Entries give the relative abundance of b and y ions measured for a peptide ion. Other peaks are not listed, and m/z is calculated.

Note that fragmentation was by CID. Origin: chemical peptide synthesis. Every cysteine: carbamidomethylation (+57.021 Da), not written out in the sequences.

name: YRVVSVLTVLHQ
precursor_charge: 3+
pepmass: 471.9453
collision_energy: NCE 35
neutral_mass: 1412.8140
peakList:
  - [147.0764, 0.10, "y1+"]
  - [199.1133, 0.05, "y3++"]
  - [210.1237, 0.01, "b3++"]
  - [248.6475, 0.04, "y4++"]
  - [284.1353, 0.14, "y2+"]
  - [299.1714, 0.18, "y5++"]
  - [303.1739, 0.02, "b5++"]
  - [320.1717, 0.01, "b2+"]
  - [352.7081, 0.08, "b6++"]
  - [355.7134, 0.25, "y6++"]
  - [397.2194, 1.00, "y3+"]
  - [405.2476, 0.04, "y7++"]
  - [409.2502, 0.50, "b7++"]
  - [419.2401, 0.02, "b3+"]
  - [459.7740, 0.56, "b8++"]
  - [496.2878, 0.30, "y4+"]
  - [498.2979, 0.01, "y9++"]
  - [509.3082, 0.50, "b9++"]
  - [518.3085, 0.04, "b4+"]
  - [565.8502, 0.09, "b10++"]
  - [597.3355, 0.69, "y5+"]
  - [605.3406, 0.09, "b5+"]
  - [625.8826, 0.22, "y11++"]
  - [634.3797, 0.72, "b11++"]
  - [704.4090, 0.29, "b6+"]
  - [710.4196, 0.08, "y6+"]
  - [809.4880, 0.01, "y7+"]
  - [817.4930, 0.09, "b7+"]
  - [896.5200, 0.01, "y8+"]
  - [918.5407, 0.05, "b8+"]
  - [1017.6091, 0.01, "b9+"]
  - [1130.6932, 0.01, "b10+"]

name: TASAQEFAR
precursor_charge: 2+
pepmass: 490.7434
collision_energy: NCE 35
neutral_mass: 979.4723
peakList:
  - [173.0921, 0.21, "b2+"]
  - [175.1190, 0.04, "y1+"]
  - [246.1561, 0.06, "y2+"]
  - [260.1241, 0.04, "b3+"]
  - [325.6665, 0.04, "y5++"]
  - [331.1612, 0.03, "b4+"]
  - [361.1850, 0.01, "y6++"]
  - [393.2245, 0.11, "y3+"]
  - [404.7010, 0.23, "y7++"]
  - [440.2196, 0.03, "y8++"]
  - [459.2198, 0.06, "b5+"]
  - [522.2671, 0.20, "y4+"]
  - [588.2624, 0.04, "b6+"]
  - [650.3256, 0.28, "y5+"]
  - [721.3628, 0.17, "y6+"]
  - [735.3308, 0.03, "b7+"]
  - [806.3679, 0.03, "b8+"]
  - [808.3948, 1.00, "y7+"]
  - [879.4319, 0.01, "y8+"]

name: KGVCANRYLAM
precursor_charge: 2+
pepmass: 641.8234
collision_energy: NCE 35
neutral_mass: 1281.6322
peakList:
  - [186.1237, 0.01, "b2+"]
  - [221.0954, 0.05, "y2+"]
  - [258.6336, 0.01, "b5++"]
  - [285.1921, 0.03, "b3+"]
  - [334.1795, 0.01, "y3+"]
  - [384.1971, 0.01, "y6++"]
  - [393.7056, 0.04, "b7++"]
  - [419.7156, 0.01, "y7++"]
  - [445.2228, 0.05, "b4+"]
  - [475.2373, 0.12, "b8++"]
  - [516.2599, 0.02, "b5+"]
  - [531.7793, 0.86, "b9++"]
  - [567.2979, 1.00, "b10++"]
  - [577.7759, 0.04, "y10++"]
  - [630.3028, 0.04, "b6+"]
  - [653.3439, 0.07, "y5+"]
  - [767.3868, 0.12, "y6+"]
  - [786.4039, 0.08, "b7+"]
  - [838.4240, 0.20, "y7+"]
  - [949.4672, 0.07, "b8+"]
  - [998.4547, 0.27, "y8+"]
  - [1062.5513, 0.09, "b9+"]
  - [1097.5231, 0.09, "y9+"]
  - [1133.5884, 0.05, "b10+"]
  - [1154.5446, 0.61, "y10+"]

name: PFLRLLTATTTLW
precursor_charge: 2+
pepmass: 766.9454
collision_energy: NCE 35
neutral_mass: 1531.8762
peakList:
  - [419.2289, 0.01, "y3+"]
  - [421.2683, 0.01, "b7++"]
  - [456.7869, 0.02, "b8++"]
  - [588.3428, 0.01, "y10++"]
  - [621.3243, 0.22, "y5+"]
  - [627.3977, 0.17, "b5+"]
  - [644.8848, 0.04, "y11++"]
  - [664.9005, 0.49, "b12++"]
  - [692.3614, 0.08, "y6+"]
  - [718.4190, 0.02, "y12++"]
  - [740.4818, 0.75, "b6+"]
  - [793.4091, 0.20, "y7+"]
  - [841.5294, 0.55, "b7+"]
  - [906.4931, 0.04, "y8+"]
  - [912.5665, 1.00, "b8+"]
  - [1013.6143, 0.70, "b9+"]
  - [1019.5771, 0.03, "y9+"]
  - [1114.6619, 0.38, "b10+"]
  - [1175.6783, 0.03, "y10+"]
  - [1215.7096, 0.67, "b11+"]
  - [1288.7623, 0.05, "y11+"]
  - [1328.7937, 0.40, "b12+"]
  - [1435.8308, 0.01, "y12+"]

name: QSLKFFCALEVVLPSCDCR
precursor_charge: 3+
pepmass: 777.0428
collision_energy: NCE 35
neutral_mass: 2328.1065
peakList:
  - [225.5919, 0.01, "y3++"]
  - [229.1421, 0.01, "b4++"]
  - [305.6072, 0.01, "y4++"]
  - [329.1819, 0.03, "b3+"]
  - [335.1496, 0.05, "y2+"]
  - [349.1233, 0.01, "y5++"]
  - [376.2105, 0.01, "b6++"]
  - [397.6496, 0.08, "y6++"]
  - [450.1765, 0.03, "y3+"]
  - [454.1917, 0.06, "y7++"]
  - [456.2258, 0.03, "b7++"]
  - [457.2769, 0.03, "b4+"]
  - [548.2864, 0.07, "b9++"]
  - [553.2601, 0.03, "y9++"]
  - [604.3453, 0.09, "b5+"]
  - [610.2072, 0.06, "y4+"]
  - [612.8077, 0.08, "b10++"]
  - [617.7814, 0.06, "y10++"]
  - [662.3419, 0.39, "b11++"]
  - [674.3234, 0.08, "y11++"]
  - [697.2392, 0.12, "y5+"]
  - [711.8762, 0.92, "b12++"]
  - [768.4182, 0.38, "b13++"]
  - [794.2920, 1.00, "y6+"]
  - [816.9445, 0.05, "b14++"]
  - [860.4606, 0.05, "b15++"]
  - [863.3915, 0.03, "y14++"]
  - [907.3760, 0.30, "y7+"]
  - [911.4444, 0.02, "b7+"]
  - [936.9257, 0.06, "y15++"]
  - [982.4815, 0.03, "b8+"]
  - [1006.4445, 0.16, "y8+"]
  - [1078.0046, 0.09, "b18++"]
  - [1095.5656, 0.04, "b9+"]
  - [1101.0312, 0.28, "y18++"]
  - [1105.5128, 0.03, "y9+"]
  - [1224.6082, 0.02, "b10+"]
  - [1234.5554, 0.01, "y10+"]
  - [1323.6765, 0.02, "b11+"]
  - [1347.6395, 0.01, "y11+"]
  - [1422.7450, 0.02, "b12+"]
  - [1535.8291, 0.03, "b13+"]